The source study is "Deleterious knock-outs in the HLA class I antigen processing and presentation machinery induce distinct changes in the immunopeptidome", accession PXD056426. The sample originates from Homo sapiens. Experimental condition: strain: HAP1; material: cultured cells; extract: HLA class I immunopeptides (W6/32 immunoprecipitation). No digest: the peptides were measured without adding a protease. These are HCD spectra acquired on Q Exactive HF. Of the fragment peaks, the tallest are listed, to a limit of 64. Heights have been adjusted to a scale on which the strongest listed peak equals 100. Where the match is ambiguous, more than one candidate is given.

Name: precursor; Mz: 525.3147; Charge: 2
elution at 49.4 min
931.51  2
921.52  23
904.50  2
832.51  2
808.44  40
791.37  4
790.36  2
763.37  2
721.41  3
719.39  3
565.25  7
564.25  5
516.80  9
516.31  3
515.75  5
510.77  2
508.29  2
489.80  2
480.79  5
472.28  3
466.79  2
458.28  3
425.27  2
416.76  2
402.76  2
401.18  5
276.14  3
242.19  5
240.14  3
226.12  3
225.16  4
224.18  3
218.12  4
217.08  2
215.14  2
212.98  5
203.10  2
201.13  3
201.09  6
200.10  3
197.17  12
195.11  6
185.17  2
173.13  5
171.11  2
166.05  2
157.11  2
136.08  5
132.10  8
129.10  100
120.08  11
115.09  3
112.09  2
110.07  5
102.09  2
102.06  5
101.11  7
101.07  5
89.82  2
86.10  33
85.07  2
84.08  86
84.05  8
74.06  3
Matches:
1. KLSSRIFQA (confidence 99%)
Bonds covered: 5 of 8; From protein: BCL-6 corepressor-like protein 1 (BCORL1, Q5H9F3); Species: Homo sapiens; Neutral mass: 1048.615 Da
Annotation:
931.51  2 unassigned
921.52  23 y8
904.50  2 y8-17
832.51  2 b7
808.44  40 y7
791.37  4 unassigned
790.36  2 unassigned
763.37  2 unassigned
721.41  3 y6
719.39  3 unassigned
565.25  7 unassigned
564.25  5 unassigned
516.80  9 precursor-17(2+)
516.31  3 precursor-18(2+)
515.75  5 unassigned
510.77  2 unassigned
508.29  2 unassigned
489.80  2 unassigned
480.79  5 b8(2+)
472.28  3 b8-17(2+)
466.79  2 unassigned
458.28  3 unassigned
425.27  2 unassigned
416.76  2 b7(2+)
402.76  2 unassigned
401.18  5 unassigned
276.14  3 unassigned
242.19  5 b2
240.14  3 unassigned
226.12  3 unassigned
225.16  4 b2-17
224.18  3 b2-18
218.12  4 y2
217.08  2 unassigned
215.14  2 unassigned
212.98  5 unassigned
203.10  2 unassigned
201.13  3 unassigned
201.09  6 y2-17
200.10  3 y2-18
197.17  12 unassigned
195.11  6 unassigned
185.17  2 unassigned
173.13  5 unassigned
171.11  2 unassigned
166.05  2 unassigned
157.11  2 unassigned
136.08  5 unassigned
132.10  8 unassigned
129.10  100 unassigned
120.08  11 Imm-F
115.09  3 unassigned
112.09  2 Imm-R-17
110.07  5 unassigned
102.09  2 unassigned
102.06  5 unassigned
101.11  7 a1
101.07  5 Imm-Q
89.82  2 unassigned
86.10  33 Imm-L/I
85.07  2 unassigned
84.08  86 Imm-K-17
84.05  8 Imm-Q-17
74.06  3 unassigned